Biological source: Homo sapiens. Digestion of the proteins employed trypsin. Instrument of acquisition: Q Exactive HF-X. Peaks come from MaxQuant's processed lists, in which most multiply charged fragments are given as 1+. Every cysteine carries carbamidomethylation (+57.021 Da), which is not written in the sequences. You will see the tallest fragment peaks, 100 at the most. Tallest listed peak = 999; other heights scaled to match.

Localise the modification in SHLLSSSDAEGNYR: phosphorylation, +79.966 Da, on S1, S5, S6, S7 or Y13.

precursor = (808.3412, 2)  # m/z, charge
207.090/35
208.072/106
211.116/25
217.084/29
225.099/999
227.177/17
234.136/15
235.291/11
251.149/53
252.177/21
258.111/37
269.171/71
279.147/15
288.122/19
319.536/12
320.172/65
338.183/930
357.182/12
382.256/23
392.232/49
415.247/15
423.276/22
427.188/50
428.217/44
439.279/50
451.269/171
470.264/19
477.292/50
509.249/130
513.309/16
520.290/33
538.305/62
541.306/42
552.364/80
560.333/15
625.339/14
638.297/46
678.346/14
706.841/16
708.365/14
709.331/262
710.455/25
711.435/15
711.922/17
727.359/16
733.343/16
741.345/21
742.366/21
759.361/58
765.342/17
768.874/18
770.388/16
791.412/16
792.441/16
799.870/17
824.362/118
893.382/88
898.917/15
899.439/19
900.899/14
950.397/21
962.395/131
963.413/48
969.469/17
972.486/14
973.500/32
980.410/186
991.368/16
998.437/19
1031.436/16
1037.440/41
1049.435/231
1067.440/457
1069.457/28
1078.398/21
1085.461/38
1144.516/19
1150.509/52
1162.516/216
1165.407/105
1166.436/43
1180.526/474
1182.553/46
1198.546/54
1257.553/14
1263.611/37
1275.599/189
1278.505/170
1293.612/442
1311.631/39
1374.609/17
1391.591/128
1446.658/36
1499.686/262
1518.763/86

S7 accounts for b6 at 625.339 and y8 at 991.368, which S6 cannot do. Evidence: b5 at 538.305, y8 at 991.368 and y9 at 1078.398. Fits S7. Does not fit S5. A modification at S7 accounts for b2 at 225.099, b4 at 451.269 and y12 at 1391.591, whereas one at S1 does not. It is on S7, making the peptide SHLLSSS(ph)DAEGNYR.

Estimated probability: 98%
Ion assignments: 225.099 = b2, 338.183 = b3, 1180.526 = b12-H3PO4, 1067.440 = y10-H3PO4, 1293.612 = y12-H3PO4, 709.331 = y6, 980.410 = y9-H3PO4, 451.269 = b4, 1278.505 = b12, 509.249 = y4, 1391.591 = y12, 824.362 = y7, 1165.407 = y10, 893.382 = y8-H3PO4, 320.172 = b3-H2O, 538.305 = b5, 759.361 = parent-H3PO4^2, 638.297 = y5, 258.111 = int AEG, 207.090 = b2-H2O, 520.290 = b5-H2O, 423.276 = a4, 1078.398 = y9, 227.177 = int LL, 991.368 = y8, 625.339 = b6